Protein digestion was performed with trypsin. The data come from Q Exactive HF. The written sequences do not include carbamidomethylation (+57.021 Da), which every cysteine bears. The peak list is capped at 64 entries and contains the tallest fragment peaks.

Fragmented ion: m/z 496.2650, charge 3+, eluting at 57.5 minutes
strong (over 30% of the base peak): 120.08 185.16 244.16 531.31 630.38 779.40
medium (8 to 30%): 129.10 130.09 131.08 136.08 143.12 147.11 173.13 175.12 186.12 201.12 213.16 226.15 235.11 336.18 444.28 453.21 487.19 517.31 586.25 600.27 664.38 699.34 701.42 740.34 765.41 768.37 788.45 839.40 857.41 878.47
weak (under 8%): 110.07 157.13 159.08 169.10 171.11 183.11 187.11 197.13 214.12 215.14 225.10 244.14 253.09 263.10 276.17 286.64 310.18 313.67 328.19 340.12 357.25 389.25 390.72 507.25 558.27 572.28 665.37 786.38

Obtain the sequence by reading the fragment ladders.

Charge 3+ and m/z 496.2650 put the neutral mass of the precursor at 1485.773 Da.

y series (read from the C-terminus; start 19.018, water plus a proton):
y1 147.11: +128.09 = K
y2 244.16: +97.05 = P
y3 357.25: +113.09 = L/I
y4 444.28: +87.03 = S
y5 531.31: +87.03 = S
y6 630.38: +99.07 = V
y7 701.42: +71.04 = A
y8 788.45: +87.03 = S
From: last y ion; to: whole peptide (MH+); difference: 698.33 = an open gap

b series from the N-terminal end, starting value H+ (1.007):
b2 201.12: +200.11 = possibly L/I + S, or T + V (order not shown)
b4 453.21: +252.09 = possibly D + H (order not shown)
b5 600.27: +147.06 = F
b6 699.34: +99.07 = V
b7 786.38: +87.04 = S
b8 857.41: +71.03 = A

That gives [200.11][252.09]FVSAVSSLPK; these steps do not settle the rest. Leu and Ile weigh the same, so both are written L.

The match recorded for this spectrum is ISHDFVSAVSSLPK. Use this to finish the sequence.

Gap 200.11 -> IS (200.116)
Gap 252.09 -> HD (252.086)
Its calculated mass is 1485.783 Da, and the precursor gives 1485.773.

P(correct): 90%
Ion assignments: imm. H at 110.07, imm. F at 120.08, y1-H2O+ at 129.10, y1-NH3+ at 130.09, SA-CO internal at 131.08, AV-CO internal at 143.12, y1+ at 147.11, SA internal at 159.08, VS-H2O internal at 169.10, AV internal at 171.11, a2+ at 173.13, b2-H2O+ at 183.11, VS internal at 187.11, b2+ at 201.12, SH internal at 225.10, y2-H2O+ at 226.15, DF-CO internal at 235.11, y2+ at 244.16, HD internal at 253.09, DF internal at 263.10, SHD internal at 340.12, y3+ at 357.25, y4+ at 444.28, b4+ at 453.21, SHDF internal at 487.19, y5+ at 531.31, a5+ at 572.28, b5+ at 600.27, y6+ at 630.38, b6+ at 699.34, y7+ at 701.42, b7-H2O+ at 768.37, b7+ at 786.38, y8+ at 788.45, b8-H2O+ at 839.40, b8+ at 857.41